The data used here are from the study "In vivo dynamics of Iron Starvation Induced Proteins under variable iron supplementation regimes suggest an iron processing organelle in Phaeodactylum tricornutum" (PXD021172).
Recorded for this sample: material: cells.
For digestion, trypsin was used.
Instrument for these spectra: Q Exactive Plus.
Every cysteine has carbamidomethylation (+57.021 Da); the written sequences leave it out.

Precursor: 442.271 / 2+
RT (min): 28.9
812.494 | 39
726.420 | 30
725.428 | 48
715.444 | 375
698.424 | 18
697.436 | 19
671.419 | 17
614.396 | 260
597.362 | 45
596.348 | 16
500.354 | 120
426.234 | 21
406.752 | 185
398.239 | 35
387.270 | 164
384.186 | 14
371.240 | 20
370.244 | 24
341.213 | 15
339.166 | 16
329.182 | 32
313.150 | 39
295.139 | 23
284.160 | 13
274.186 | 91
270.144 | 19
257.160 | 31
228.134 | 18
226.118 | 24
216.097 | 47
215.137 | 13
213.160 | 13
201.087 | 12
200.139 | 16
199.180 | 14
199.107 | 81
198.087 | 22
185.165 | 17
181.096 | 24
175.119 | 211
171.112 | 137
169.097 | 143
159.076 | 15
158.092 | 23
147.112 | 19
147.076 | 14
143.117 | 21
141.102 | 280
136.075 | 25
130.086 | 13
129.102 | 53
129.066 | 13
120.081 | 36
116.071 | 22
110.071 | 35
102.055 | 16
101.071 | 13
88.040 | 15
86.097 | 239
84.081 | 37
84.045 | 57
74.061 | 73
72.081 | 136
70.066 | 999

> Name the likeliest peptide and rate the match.
APTNILVR
Estimated confidence: high, 99%
Other contenders: none found

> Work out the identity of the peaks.
70.066 = immonium P, 72.081 = immonium V, 74.061 = immonium T, 86.097 = immonium L/I, 141.102 = a2, 158.092 = y1-NH3, 169.097 = b2, 171.112 = int(PT-CO), 175.119 = y1, 181.096 = int(PT-H2O), 185.165 = int(LV-CO), 198.087 = int(TN-H2O), 199.107 = int(PT), 200.139 = int(NI-CO), 213.160 = int(LV), 216.097 = int(TN), 228.134 = int(NI), 257.160 = y2-NH3, 270.144 = b3, 274.186 = y2, 295.139 = int(PTN-H2O), 313.150 = int(PTN), 329.182 = int(TNI), 370.244 = y3-NH3, 384.186 = b4, 387.270 = y3, 398.239 = y7-NH3 2+, 406.752 = y7 2+, 426.234 = int(PTNI), 500.354 = y4, 614.396 = y5, 697.436 = y6-H2O, 715.444 = y6, 812.494 = y7

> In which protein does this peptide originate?
Translocon Sec61/SecY plug domain-containing protein (PTTT1_LOCUS49329, A0A8J9TY74), residues 288 to 295.

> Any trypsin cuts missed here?
None.

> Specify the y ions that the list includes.
y1, y2, y3, y4, y5, y6 and y7.

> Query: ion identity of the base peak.
The ion immonium P accounts for m/z 70.066: the immonium ion of proline.